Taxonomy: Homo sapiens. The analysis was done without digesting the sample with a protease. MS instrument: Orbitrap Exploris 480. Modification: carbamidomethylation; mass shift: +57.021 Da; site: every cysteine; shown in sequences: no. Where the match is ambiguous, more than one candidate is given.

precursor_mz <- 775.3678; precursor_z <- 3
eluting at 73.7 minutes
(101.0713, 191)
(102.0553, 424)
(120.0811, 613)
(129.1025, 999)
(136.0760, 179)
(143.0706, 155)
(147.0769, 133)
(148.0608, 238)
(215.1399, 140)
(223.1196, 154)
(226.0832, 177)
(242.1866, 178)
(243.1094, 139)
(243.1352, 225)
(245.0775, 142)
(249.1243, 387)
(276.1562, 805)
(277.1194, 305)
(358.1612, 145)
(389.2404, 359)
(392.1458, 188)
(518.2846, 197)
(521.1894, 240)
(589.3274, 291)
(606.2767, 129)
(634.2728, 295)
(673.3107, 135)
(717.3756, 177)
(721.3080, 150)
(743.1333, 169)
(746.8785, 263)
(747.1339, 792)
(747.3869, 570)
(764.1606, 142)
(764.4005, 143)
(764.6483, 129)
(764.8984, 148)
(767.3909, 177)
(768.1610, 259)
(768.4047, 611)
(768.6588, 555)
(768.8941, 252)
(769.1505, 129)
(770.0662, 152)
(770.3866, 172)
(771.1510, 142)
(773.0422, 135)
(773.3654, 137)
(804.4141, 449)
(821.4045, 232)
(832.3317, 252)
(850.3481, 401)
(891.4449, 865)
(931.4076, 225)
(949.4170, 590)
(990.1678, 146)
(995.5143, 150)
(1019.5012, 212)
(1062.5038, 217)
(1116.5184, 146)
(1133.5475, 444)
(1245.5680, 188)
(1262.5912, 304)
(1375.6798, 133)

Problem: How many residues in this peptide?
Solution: It contains 20 residues.

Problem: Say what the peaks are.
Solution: 148.0608: y1, 276.1562: y2, 389.2404: y3, 518.2846: y4, 717.3756: y6, 804.4141: y7, 891.4449: y8, 1019.5012: y9, 1133.5475: y10, 1262.5912: y11, 1375.6798: y12, 277.1194: b2, 392.1458: b3, 521.1894: b4, 634.2728: b5, 721.3080: b6, 850.3481: b7, 949.4170: b8, 1062.5038: b9, 1116.5184: y10-NH3, 1245.5680: y11-NH3, 832.3317: b7-H2O, 931.4076: b8-H2O, 249.1243: a2, 606.2767: a5, 215.1399: internal EL-CO, 242.1866: internal LK, 243.1094: internal NQ, 243.1352: internal EL, 245.0775: internal ED, 358.1612: internal DEL, 101.0713: immonium Q, 102.0553: immonium E, 120.0811: immonium F

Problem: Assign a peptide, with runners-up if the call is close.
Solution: FEDELSEVLENQSSQAELKE
Confidence in the match: very high

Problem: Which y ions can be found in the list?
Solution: y1, y2, y3, y4, y6, y7, y8, y9, y10, y11 and y12.

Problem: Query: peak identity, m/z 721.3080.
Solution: mz=721.3080; ion=b6; description=the first 6 residues (FEDELS), charge 1+

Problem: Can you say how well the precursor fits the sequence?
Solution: +4.8 ppm, based on a calculated m/z of 775.3641.

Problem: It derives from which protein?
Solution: Chromogranin-A (CHGA, P10645), residues 100 to 119.